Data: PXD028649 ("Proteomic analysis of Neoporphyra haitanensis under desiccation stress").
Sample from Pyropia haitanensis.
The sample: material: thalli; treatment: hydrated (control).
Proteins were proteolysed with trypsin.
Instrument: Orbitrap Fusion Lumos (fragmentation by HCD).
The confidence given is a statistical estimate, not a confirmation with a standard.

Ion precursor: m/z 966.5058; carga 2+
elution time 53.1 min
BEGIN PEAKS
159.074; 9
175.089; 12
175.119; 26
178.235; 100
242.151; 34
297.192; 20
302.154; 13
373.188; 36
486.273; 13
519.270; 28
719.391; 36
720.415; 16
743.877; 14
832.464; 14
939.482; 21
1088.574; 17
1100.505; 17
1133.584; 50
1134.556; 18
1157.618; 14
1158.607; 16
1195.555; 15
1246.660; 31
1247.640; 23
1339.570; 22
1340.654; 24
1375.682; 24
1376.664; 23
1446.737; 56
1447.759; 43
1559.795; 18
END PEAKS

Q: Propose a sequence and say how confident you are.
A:
#1 ALGMLAELGDEISIKEDK	99%

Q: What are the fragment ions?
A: b3 at 242.151 | LGM internal at 302.154 | b4 at 373.188 | b5 at 486.273 | y4 at 519.270 | y6 at 719.391 | y7 at 832.464 | y10 at 1133.584 | y11 at 1246.660 | y12 at 1375.682 | y13 at 1446.737 | y14 at 1559.795

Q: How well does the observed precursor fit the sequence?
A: Theory gives m/z 966.5033; the error is then +2.5 ppm.